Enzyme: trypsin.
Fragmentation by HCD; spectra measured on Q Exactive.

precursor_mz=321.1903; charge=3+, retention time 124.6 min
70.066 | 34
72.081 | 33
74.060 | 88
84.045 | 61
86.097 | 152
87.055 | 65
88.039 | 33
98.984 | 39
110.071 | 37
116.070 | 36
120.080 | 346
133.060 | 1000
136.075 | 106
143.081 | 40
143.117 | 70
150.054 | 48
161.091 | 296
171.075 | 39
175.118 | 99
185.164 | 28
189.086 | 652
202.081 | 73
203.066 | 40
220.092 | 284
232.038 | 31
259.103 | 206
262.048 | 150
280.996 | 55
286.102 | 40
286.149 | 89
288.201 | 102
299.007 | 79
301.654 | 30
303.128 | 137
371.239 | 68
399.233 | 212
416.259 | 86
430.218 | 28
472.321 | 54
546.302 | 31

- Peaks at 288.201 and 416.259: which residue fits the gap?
  The separation is 128.058, consistent with glutamine (Q) at residue mass 128.059.

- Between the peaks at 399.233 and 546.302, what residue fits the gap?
  The spacing comes out at 147.069. That corresponds to phenylalanine (F), residue mass 147.068.

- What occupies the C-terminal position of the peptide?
  R, that is, arginine.

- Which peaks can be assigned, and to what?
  {"imm. F": 120.080, "b3": 399.233, "imm. L/I": 86.097, "y2": 288.201, "y1": 175.118, "b2": 286.149, "y3": 416.259, "a3": 371.239, "imm. E-H2O": 84.045, "b4": 546.302}

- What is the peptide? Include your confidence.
  RELFQLR (prob. 99%)

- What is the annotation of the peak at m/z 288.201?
  For m/z 288.201, the assignment is y2: the last 2 residues (LR), charge 1+.

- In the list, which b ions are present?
  b2, b3 and b4.

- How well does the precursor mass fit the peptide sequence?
  By calculation the m/z is 321.1908, which means an error of -1.5 ppm.